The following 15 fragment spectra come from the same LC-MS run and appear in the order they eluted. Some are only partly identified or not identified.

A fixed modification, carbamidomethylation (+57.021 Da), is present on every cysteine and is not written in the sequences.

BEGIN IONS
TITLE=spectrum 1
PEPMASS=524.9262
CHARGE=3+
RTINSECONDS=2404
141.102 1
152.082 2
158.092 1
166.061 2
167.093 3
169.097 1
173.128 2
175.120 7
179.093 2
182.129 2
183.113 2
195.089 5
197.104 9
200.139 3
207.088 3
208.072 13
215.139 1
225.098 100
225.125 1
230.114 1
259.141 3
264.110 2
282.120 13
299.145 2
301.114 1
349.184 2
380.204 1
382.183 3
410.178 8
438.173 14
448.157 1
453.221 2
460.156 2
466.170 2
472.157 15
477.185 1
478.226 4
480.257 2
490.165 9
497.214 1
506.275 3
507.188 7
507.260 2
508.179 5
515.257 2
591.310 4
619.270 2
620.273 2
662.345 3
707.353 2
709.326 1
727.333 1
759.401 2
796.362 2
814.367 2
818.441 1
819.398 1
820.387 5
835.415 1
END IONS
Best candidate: NSTHTSVSPAIESSR
Assignment confidence: probable
Runners-up: -
Fragment assignments: 175.120 -> y1, 349.184 -> y3, 478.226 -> y4, 591.310 -> y5, 662.345 -> y6, 759.401 -> y7, 380.204 -> y7++, 727.333 -> b7, 814.367 -> b8, 158.092 -> y1-NH3, 709.326 -> b7-H2O, 796.362 -> b8-H2O

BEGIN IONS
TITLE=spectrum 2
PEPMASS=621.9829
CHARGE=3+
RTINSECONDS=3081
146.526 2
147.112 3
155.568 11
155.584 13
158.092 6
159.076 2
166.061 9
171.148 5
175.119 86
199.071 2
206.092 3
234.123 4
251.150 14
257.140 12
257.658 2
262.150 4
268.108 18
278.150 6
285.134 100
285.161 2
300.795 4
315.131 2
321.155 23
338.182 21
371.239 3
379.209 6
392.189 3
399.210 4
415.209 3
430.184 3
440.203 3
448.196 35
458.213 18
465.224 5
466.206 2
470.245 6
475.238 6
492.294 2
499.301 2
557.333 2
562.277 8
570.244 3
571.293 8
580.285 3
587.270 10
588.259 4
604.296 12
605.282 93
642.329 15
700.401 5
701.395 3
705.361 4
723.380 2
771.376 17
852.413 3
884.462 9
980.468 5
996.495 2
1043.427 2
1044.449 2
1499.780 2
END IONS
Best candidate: LHQLSGSEQLEATAHSR
Assignment confidence: confident
Runners-up: -
Fragment assignments: 175.119 -> y1, 262.150 -> y2, 399.210 -> y3, 470.245 -> y4, 571.293 -> y5, 642.329 -> y6, 771.376 -> y7, 884.462 -> y8, 251.150 -> b2, 379.209 -> b3, 492.294 -> b4, 723.380 -> b7, 852.413 -> b8, 980.468 -> b9, 158.092 -> y1-NH3, 562.277 -> y10-H2O++, 705.361 -> b7-H2O

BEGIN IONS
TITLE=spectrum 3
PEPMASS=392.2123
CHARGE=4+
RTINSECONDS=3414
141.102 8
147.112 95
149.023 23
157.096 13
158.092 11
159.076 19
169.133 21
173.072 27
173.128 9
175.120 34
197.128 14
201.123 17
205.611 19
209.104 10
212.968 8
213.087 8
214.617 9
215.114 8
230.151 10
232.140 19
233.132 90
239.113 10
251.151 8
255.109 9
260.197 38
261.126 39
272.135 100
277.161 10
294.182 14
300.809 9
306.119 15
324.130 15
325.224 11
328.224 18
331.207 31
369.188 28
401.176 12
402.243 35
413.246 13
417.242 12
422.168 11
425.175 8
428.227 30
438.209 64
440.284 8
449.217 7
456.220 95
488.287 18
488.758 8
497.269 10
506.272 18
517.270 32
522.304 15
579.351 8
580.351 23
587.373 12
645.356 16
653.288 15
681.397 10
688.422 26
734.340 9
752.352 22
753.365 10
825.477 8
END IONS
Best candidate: RDPSVGEHTVEVLK
Assignment confidence: confident
Runners-up: -
Fragment assignments: 147.112 -> y1, 260.197 -> y2, 587.373 -> y5, 688.422 -> y6, 825.477 -> y7, 413.246 -> y7++, 506.272 -> y9++, 272.135 -> b2, 369.188 -> b3, 456.220 -> b4, 497.269 -> y9-H2O++, 255.109 -> b2-NH3, 438.209 -> b4-H2O, 428.227 -> a4, 306.119 -> internal GEH-H2O, 324.130 -> internal GEH, 425.175 -> internal GEHT

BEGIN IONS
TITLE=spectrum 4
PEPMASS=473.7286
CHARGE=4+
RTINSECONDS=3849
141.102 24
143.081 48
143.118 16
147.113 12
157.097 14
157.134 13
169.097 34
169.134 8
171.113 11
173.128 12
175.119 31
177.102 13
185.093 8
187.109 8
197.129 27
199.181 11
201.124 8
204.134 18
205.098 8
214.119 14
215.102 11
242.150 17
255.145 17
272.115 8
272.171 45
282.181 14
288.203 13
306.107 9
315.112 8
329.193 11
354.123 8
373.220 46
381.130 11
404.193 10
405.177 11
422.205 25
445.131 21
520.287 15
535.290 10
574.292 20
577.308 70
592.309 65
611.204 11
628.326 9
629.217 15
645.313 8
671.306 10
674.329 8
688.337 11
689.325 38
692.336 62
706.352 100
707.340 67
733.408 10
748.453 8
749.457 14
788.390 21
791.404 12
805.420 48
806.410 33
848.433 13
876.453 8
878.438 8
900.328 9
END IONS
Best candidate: GVPALIENDHHM[Oxidation]NCIR
Assignment confidence: possible
Runners-up: -
Fragment assignments: 175.119 -> y1, 288.203 -> y2, 157.097 -> b2, 645.313 -> y5-CH4SO
Apparently also in the isolation window: M[Oxidation]CHPSVDGFTPR, 3+, precursor 473.88. Ions: 272.171 -> y2, 373.220 -> y3, 445.131 -> b3, 520.287 -> y4, 577.308 -> y5, 629.217 -> b5, 692.336 -> y6, 791.404 -> y7, 878.438 -> y8, 900.328 -> b8

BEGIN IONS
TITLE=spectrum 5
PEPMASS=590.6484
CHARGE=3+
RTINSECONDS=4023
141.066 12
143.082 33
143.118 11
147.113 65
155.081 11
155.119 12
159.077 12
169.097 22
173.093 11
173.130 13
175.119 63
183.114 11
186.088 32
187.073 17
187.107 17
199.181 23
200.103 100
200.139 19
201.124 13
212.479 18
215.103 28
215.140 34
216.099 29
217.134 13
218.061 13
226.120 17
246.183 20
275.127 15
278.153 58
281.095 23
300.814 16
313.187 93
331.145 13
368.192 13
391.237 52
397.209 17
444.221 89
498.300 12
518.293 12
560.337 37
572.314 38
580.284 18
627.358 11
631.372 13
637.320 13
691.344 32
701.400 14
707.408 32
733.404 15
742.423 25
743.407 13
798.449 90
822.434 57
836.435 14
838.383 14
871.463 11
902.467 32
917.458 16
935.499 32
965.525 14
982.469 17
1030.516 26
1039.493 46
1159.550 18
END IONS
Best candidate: KAANILEGACGLKPGDR
Assignment confidence: confident
Runners-up: -
Fragment assignments: 175.119 -> y1, 444.221 -> y4, 572.314 -> y5, 742.423 -> y7, 902.467 -> y8, 1030.516 -> y10, 1159.550 -> y11, 580.284 -> y11++, 200.139 -> b2, 498.300 -> b5, 278.153 -> y5-NH3++, 183.114 -> b2-NH3, 368.192 -> b4-NH3, 331.145 -> internal CGL
Apparently also in the isolation window: AAGCDFTNVVK, 2+, precursor 591.28. Ions: 143.082 -> b2, 147.113 -> y1, 200.103 -> b3, 246.183 -> y2, 560.337 -> y5, 707.408 -> y6, 822.434 -> y7, 982.469 -> y8, 1039.493 -> y9

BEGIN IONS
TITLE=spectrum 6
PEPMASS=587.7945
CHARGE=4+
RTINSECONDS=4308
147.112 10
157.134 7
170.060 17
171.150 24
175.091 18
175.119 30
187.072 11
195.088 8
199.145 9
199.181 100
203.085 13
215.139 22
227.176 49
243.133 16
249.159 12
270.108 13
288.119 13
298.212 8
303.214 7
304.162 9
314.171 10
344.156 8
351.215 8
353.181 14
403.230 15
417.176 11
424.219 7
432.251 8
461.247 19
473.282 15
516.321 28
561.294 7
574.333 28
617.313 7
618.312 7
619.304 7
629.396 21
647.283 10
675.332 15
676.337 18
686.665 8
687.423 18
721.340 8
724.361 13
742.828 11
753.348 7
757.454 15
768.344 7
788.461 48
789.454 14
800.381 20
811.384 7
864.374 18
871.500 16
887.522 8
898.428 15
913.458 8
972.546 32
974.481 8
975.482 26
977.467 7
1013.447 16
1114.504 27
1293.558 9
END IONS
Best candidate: LLALGHHTPFM[Oxidation]HLGM[Oxidation]AHNYR
Assignment confidence: probable
Runners-up: -
Fragment assignments: 175.119 -> y1, 864.374 -> y7, 977.467 -> y8, 1114.504 -> y9, 753.348 -> y12++, 227.176 -> b2, 298.212 -> b3, 800.381 -> y7-CH4SO, 721.340 -> y12-CH4SO++, 199.181 -> a2

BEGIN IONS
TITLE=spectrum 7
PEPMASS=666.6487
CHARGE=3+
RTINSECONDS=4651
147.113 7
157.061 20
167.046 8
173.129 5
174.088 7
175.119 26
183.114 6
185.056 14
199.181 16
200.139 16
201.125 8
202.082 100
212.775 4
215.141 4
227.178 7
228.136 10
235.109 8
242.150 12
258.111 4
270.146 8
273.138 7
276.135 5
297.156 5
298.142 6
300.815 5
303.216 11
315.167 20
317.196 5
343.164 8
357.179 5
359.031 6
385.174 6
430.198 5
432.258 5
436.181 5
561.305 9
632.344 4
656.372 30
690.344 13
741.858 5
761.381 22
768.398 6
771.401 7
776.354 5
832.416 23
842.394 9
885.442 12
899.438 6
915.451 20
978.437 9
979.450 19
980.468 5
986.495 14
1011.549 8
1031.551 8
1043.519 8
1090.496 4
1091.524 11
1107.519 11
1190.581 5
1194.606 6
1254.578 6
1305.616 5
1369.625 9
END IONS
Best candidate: SNLSNIDFQM[Oxidation]AAEEEKR
Assignment confidence: confident
Runners-up: -
Fragment assignments: 175.119 -> y1, 303.216 -> y2, 432.258 -> y3, 561.305 -> y4, 690.344 -> y5, 761.381 -> y6, 832.416 -> y7, 979.450 -> y8, 1107.519 -> y9, 1254.578 -> y10, 1369.625 -> y11, 741.858 -> y12++, 842.394 -> y14++, 202.082 -> b2, 315.167 -> b3, 915.451 -> y8-CH4SO, 1043.519 -> y9-CH4SO, 1090.496 -> y9-NH3, 1190.581 -> y10-CH4SO, 1305.616 -> y11-CH4SO, 185.056 -> b2-NH3, 297.156 -> b3-H2O, 298.142 -> b3-NH3, 385.174 -> b4-NH3, 174.088 -> a2, 200.139 -> internal NL-CO, 228.136 -> internal NL, 276.135 -> internal FQ, 343.164 -> internal NID, 430.198 -> internal SNID
Apparently also in the isolation window: LSM[Oxidation]TNDPLEAAR, 2+, precursor 667.33. Ions: 201.125 -> b2, 317.196 -> y3, 656.372 -> y6, 771.401 -> y7, 885.442 -> y8, 986.495 -> y9

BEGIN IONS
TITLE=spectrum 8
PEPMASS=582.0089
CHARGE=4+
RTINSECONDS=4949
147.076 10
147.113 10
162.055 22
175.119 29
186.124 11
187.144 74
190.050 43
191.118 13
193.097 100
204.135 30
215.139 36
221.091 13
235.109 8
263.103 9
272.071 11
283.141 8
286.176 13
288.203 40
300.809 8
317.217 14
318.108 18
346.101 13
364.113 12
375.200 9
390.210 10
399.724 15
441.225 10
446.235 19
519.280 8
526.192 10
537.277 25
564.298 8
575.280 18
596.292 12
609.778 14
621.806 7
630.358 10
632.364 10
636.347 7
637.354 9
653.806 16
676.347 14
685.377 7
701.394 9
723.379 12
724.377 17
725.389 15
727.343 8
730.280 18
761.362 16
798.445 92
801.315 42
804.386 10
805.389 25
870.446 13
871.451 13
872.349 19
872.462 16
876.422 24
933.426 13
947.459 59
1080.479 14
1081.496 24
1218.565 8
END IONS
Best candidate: SGEHDFGAAFDGDGDRNM[Oxidation]ILGK
Assignment confidence: probable
Runners-up: -
Fragment assignments: 147.113 -> y1, 204.135 -> y2, 317.217 -> y3, 596.292 -> y11++, 653.806 -> y12++, 727.343 -> y13++, 526.192 -> b5, 730.280 -> b7, 801.315 -> b8, 872.349 -> b9, 186.124 -> y2-H2O, 621.806 -> y12-CH4SO++
Apparently also in the isolation window: GYGFVHFETQEAAER, 3+, precursor 580.94. Ions: 175.119 -> y1, 221.091 -> b2, 375.200 -> y3, 446.235 -> y4, 575.280 -> y5, 804.386 -> y7, 933.426 -> y8

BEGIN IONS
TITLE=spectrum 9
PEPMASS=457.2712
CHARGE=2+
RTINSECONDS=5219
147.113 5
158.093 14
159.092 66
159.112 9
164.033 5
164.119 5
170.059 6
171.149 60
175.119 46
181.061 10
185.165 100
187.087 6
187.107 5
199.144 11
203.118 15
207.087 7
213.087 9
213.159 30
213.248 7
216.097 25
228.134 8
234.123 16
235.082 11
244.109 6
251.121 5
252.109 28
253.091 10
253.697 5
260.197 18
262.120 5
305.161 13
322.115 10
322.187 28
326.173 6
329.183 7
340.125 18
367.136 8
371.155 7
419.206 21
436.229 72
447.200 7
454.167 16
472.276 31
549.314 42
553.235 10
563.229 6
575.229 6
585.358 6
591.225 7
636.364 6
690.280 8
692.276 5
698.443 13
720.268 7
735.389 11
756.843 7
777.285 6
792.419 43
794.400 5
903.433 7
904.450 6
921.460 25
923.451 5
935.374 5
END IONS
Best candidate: SQLIPDLK
Assignment confidence: probable
Runners-up: -
Fragment assignments: 147.113 -> y1, 260.197 -> y2, 472.276 -> y4, 585.358 -> y5, 698.443 -> y6, 216.097 -> b2, 329.183 -> b3
Apparently also in the isolation window: IVVSDHNHEGWLNFR, 4+, precursor 456.48. Ions: 175.119 -> y1, 213.159 -> b2, 322.187 -> y2, 436.229 -> y3, 549.314 -> y4, 735.389 -> y5, 792.419 -> y6, 921.460 -> y7

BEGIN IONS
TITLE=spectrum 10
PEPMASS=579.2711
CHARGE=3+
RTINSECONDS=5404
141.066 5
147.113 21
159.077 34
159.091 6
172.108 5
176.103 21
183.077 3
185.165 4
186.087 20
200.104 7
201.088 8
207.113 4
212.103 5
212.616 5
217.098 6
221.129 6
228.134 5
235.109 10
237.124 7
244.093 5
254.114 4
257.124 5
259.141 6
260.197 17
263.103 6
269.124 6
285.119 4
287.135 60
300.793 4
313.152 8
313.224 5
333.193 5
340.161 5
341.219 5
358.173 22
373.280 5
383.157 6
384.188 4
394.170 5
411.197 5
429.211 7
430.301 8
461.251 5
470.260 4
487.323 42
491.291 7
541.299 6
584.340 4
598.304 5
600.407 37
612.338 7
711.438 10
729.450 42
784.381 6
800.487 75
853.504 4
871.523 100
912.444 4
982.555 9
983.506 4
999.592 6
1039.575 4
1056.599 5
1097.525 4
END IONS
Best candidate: FDQTFNAQWHQWK
Assignment confidence: probable
Runners-up: -
Fragment assignments: 147.113 -> y1, 333.193 -> y2, 461.251 -> y3, 598.304 -> y4, 784.381 -> y5, 912.444 -> y6, 1097.525 -> y8, 263.103 -> b2, 384.188 -> y5-NH3++, 235.109 -> a2, 159.091 -> immonium W

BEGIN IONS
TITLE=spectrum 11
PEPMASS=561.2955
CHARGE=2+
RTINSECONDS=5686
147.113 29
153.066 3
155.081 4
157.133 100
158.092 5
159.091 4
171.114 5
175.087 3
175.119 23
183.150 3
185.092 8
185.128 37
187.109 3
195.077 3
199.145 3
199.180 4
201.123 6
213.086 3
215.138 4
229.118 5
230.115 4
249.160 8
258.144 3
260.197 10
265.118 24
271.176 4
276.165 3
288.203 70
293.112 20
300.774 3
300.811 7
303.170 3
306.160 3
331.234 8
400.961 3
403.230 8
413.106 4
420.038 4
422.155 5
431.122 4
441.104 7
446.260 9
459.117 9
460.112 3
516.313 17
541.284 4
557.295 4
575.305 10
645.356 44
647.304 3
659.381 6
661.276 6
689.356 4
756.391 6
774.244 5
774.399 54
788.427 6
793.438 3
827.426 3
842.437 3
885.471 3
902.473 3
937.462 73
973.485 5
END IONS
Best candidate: ALYEELDLR
Assignment confidence: confident
Runners-up: -
Fragment assignments: 175.119 -> y1, 288.203 -> y2, 403.230 -> y3, 516.313 -> y4, 645.356 -> y5, 774.399 -> y6, 937.462 -> y7, 185.128 -> b2, 158.092 -> y1-NH3, 271.176 -> y2-NH3, 756.391 -> y6-H2O, 157.133 -> a2, 201.123 -> internal LD-CO, 229.118 -> internal LD, 265.118 -> internal YE-CO, 293.112 -> internal YE, 422.155 -> internal YEE

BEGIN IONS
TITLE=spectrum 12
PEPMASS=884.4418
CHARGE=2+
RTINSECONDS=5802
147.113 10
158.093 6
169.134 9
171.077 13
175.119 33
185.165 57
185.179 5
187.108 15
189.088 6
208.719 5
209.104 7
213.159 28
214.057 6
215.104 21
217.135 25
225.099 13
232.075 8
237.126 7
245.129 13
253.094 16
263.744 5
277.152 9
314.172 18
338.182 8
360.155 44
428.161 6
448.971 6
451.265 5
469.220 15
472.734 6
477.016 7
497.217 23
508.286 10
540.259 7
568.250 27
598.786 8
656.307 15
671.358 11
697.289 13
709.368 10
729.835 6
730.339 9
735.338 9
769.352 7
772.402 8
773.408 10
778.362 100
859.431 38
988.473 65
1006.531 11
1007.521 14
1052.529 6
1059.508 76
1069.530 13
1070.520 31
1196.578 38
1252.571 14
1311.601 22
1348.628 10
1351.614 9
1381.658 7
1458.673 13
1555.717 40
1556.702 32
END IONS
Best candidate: LVPFDHAESTYGLYR
Assignment confidence: confident
Runners-up: -
Fragment assignments: 175.119 -> y1, 338.182 -> y2, 451.265 -> y3, 508.286 -> y4, 671.358 -> y5, 772.402 -> y6, 859.431 -> y7, 988.473 -> y8, 1059.508 -> y9, 1196.578 -> y10, 598.786 -> y10++, 1311.601 -> y11, 656.307 -> y11++, 1458.673 -> y12, 729.835 -> y12++, 1555.717 -> y13, 778.362 -> y13++, 213.159 -> b2, 709.368 -> b6, 158.093 -> y1-NH3, 769.352 -> y13-H2O++, 540.259 -> b10-H2O++, 185.165 -> a2, 171.077 -> internal ST-H2O, 189.088 -> internal ST, 209.104 -> internal HA, 217.135 -> internal PF-CO, 225.099 -> internal DH-CO, 245.129 -> internal PF, 253.094 -> internal DH, 360.155 -> internal PFD, 497.217 -> internal PFDH, 568.250 -> internal PFDHA, 697.289 -> internal PFDHAE, 730.339 -> y12++ 13C

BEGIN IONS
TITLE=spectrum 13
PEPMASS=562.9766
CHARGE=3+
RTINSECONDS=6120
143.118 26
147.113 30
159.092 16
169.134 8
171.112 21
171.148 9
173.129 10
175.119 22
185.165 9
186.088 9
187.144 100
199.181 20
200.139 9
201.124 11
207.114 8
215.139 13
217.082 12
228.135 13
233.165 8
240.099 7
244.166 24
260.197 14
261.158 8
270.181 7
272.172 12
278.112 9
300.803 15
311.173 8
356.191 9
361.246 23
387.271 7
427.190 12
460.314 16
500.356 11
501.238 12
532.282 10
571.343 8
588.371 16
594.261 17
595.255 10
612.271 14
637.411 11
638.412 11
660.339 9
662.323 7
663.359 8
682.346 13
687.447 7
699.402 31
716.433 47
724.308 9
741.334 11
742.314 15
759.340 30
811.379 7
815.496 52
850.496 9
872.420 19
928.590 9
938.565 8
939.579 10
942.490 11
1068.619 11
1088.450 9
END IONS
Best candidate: GPSGQGQFLVQQVTLK
Assignment confidence: confident
Runners-up: -
Fragment assignments: 147.113 -> y1, 260.197 -> y2, 361.246 -> y3, 460.314 -> y4, 588.371 -> y5, 716.433 -> y6, 815.496 -> y7, 928.590 -> y8, 427.190 -> b5, 612.271 -> b7, 759.340 -> b8, 872.420 -> b9, 571.343 -> y5-NH3, 699.402 -> y6-NH3, 594.261 -> b7-H2O, 595.255 -> b7-NH3, 741.334 -> b8-H2O, 742.314 -> b8-NH3, 356.191 -> internal VQQ

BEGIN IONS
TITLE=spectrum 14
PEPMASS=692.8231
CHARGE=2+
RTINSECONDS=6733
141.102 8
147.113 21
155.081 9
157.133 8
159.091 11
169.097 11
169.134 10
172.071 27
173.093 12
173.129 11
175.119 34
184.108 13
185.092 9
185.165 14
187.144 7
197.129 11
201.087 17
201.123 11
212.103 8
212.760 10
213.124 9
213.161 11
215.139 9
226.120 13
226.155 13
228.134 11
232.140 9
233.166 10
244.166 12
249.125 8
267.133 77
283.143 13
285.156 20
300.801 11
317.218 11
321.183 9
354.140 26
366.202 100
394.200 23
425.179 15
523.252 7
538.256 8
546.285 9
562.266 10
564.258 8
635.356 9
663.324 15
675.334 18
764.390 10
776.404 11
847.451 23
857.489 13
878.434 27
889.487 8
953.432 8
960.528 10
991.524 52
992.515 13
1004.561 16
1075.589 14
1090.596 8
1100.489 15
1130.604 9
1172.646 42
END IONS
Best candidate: NGIFSDDIFDNK
Assignment confidence: probable
Runners-up: -
Fragment assignments: 147.113 -> y1, 523.252 -> y4, 953.432 -> y8, 1100.489 -> y9, 172.071 -> b2, 285.156 -> b3

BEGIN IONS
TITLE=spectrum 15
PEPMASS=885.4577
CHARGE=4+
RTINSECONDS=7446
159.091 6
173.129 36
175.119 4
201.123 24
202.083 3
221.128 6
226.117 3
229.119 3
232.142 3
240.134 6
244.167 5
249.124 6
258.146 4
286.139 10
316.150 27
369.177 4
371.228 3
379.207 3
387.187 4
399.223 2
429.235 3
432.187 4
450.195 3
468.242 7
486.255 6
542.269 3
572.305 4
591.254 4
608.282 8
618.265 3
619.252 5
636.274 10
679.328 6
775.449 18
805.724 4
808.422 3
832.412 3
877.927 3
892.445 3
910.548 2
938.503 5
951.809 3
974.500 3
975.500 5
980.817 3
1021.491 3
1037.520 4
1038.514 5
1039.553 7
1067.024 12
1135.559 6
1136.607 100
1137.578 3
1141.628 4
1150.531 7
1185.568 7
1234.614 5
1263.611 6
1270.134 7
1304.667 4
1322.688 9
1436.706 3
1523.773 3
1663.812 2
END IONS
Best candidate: TVDLGLSSNIAVVHPSLGDSANKLEENVHYFGR
Assignment confidence: confident
Runners-up: -
Fragment assignments: 175.119 -> y1, 232.142 -> y2, 379.207 -> y3, 542.269 -> y4, 679.328 -> y5, 892.445 -> y7, 1021.491 -> y8, 1150.531 -> y9, 1263.611 -> y10, 1663.812 -> y14, 832.412 -> y14++, 1067.024 -> y19++, 1135.559 -> y20++, 1234.614 -> y22++, 1270.134 -> y23++, 951.809 -> y26+++, 980.817 -> y27+++, 1037.520 -> y29+++, 201.123 -> b2, 316.150 -> b3, 429.235 -> b4, 486.255 -> b5, 938.503 -> b19++, 468.242 -> b5-H2O, 173.129 -> a2, 240.134 -> internal GLS-H2O, 258.146 -> internal GLS, 286.139 -> internal DLG, 371.228 -> internal KLE, 399.223 -> internal DLGL
Apparently also in the isolation window: TFSNWPTYPQLYVR, 2+, precursor 886.44. Ions: 249.124 -> b2, 450.195 -> b4, 636.274 -> b5, 775.449 -> y6, 1039.553 -> y8, 1136.607 -> y9, 1322.688 -> y10, 1523.773 -> y12

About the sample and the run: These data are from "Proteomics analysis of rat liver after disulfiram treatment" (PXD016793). Derived from Rattus norvegicus. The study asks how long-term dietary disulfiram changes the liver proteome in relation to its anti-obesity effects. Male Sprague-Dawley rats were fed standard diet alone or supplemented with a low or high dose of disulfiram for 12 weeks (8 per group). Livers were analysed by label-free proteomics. Recorded for this sample: strain: Sprague-Dawley; material: liver; treatment: none (standard diet alone); dose: 0 mg/kg body weight; medium: standard diet; time: 12 weeks. Protease for the digest: trypsin. Which instrument and fragmentation? Q Exactive and HCD.